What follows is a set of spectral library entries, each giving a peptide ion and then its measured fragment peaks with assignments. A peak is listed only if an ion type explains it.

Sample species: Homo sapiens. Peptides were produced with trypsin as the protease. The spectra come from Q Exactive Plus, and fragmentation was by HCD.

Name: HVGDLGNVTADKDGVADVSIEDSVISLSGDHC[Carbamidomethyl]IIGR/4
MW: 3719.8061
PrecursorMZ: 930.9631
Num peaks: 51
110.071 71 Imm-H
173.128 14 internal-VT-CO
175.119 11 y1
201.123 18 internal-VT
209.139 100 a2
232.140 36 y2
237.134 99 b2
244.128 10 internal-DK
345.224 25 y3
378.202 10 y6^2+
409.181 24 b4
445.191 11 internal-SIED
458.309 11 y4
507.744 16 y9^2+
522.266 16 b5
564.284 14 y10^2+
607.800 22 y11^2+
618.340 17 y5
661.820 16 b13^2+
664.340 17 y12^2+
693.330 27 b7
739.868 11 b15^2+
755.397 49 y6
757.395 18 y14^2+
764.402 10 a8
775.382 13 b16^2+
792.399 47 b8
832.894 30 b17^2+
870.423 11 y7
875.430 10 b9-H2O
879.433 13 y16^2+
882.428 19 b18^2+
893.446 20 b9
916.939 26 b19-H2O^2+
925.949 20 b19^2+
927.446 47 y8
964.481 24 b10
979.483 19 y18^2+
1014.478 88 y9
1079.509 36 b11
1086.526 15 y20^2+
1104.529 11 b22^2+
1122.050 19 y21^2+
1127.563 30 y10
1139.033 17 b23-H2O^2+
1197.573 13 b24^2+
1214.592 96 y11
1327.678 53 y12
1426.741 10 y13
1513.785 9 y14
1628.800 10 y15
Posterior probability: 99%

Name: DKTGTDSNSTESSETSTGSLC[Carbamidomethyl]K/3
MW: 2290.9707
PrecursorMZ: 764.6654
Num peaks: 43
102.055 37 Imm-E
129.102 72 y1-H2O
130.086 14 y1-NH3
133.043 9 Imm-C(cam)
147.113 26 y1
157.061 11 internal-SS-H2O
161.092 8 internal-ST-CO
171.076 20 internal-ST-H2O
175.070 8 internal-SS
189.087 16 internal-ST
199.071 17 internal-TD-H2O
202.082 10 internal-SN
213.087 14 internal-TE-H2O
217.082 20 internal-TD
226.118 39 b2-H2O
231.097 16 internal-TE
244.129 24 b2
289.132 10 y2-H2O
300.118 11 internal-STE-H2O
307.143 66 y2
318.129 9 internal-STE
345.176 10 b3
420.226 18 y3
507.261 19 y4
546.273 8 y5-H2O
564.281 53 y5
618.273 15 b6
665.327 54 y6
687.292 9 b7-H2O
705.300 8 b7
752.361 76 y7
819.342 22 b8
835.389 8 y8-H2O
853.407 100 y8
888.368 13 b9-H2O
906.373 13 b9
982.450 28 y9
989.410 11 b10-H2O
990.401 9 b10-NH3
1069.488 27 y10
1136.468 14 b11
1156.514 34 y11
1285.556 11 y12
Posterior probability: 99%

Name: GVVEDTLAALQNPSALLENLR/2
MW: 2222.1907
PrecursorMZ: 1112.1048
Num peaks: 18
129.102 18 a2
175.118 32 y1
215.137 12 internal-TL
256.165 12 b3
402.245 26 y3
601.279 14 b6
644.375 17 y5
714.367 20 b7
757.465 16 y6
785.399 16 b8
1012.576 100 y9
1126.626 67 y10
1237.651 18 y11-NH3
1254.678 95 y11
1367.739 48 y12
1368.748 53 y12 13C
1438.788 48 y13
1509.840 70 y14
Posterior probability: 99%

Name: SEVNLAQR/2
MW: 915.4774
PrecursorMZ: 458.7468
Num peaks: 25
101.071 3 Imm-Q
102.055 9 Imm-E
158.092 3 y1-NH3
175.119 30 y1
189.087 76 a2
200.103 3 internal-AQ
200.139 5 internal-NL-CO
214.118 11 internal-VN
217.082 100 b2
228.133 5 internal-NL
286.151 11 y2-NH3
298.140 3 b3-H2O
299.171 3 internal-NLA
303.177 13 y2
316.150 6 b3
327.202 4 internal-VNL
357.188 6 y3-NH3
374.214 44 y3
430.192 4 b4
487.298 35 y4
543.276 2 b5
584.316 17 y5-NH3
601.341 98 y5
683.382 8 y6-NH3
700.409 90 y6
Posterior probability: 99%

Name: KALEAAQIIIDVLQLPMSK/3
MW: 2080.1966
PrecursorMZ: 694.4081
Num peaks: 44
101.071 15 Imm-Q
104.053 5 Imm-M
129.103 15 y1-H2O
130.086 5 y1-NH3
147.113 9 y1
199.180 9 internal-II-CO
201.105 6 internal-PM-CO
201.123 6 internal-ID-CO
213.160 5 internal-VL
216.134 7 y2-H2O
227.175 7 internal-II
229.098 5 internal-PM
229.119 10 internal-ID
234.144 26 y2
242.150 18 internal-QI
316.131 8 internal-PMS
328.186 9 internal-IDV
341.218 5 internal-VLQ
342.200 8 internal-IID
355.234 5 internal-QII
356.703 9 b7^2+
365.185 5 y3
413.241 11 b8^2+
441.272 5 internal-IIDV
442.268 5 b4
444.228 6 y4-H2O
456.244 6 internal-DVLQ
462.237 100 y4
469.788 7 b9^2+
513.307 5 b5
575.321 25 y5
584.340 14 b6
685.372 6 y6-H2O
686.355 13 y6-NH3
703.386 15 y6
712.400 55 b7
816.465 26 y7
825.481 69 b8
915.524 9 y8
938.567 30 b9
1030.557 23 y9
1051.639 7 b10
1143.655 14 y10
1166.667 17 b11
Posterior probability: 99%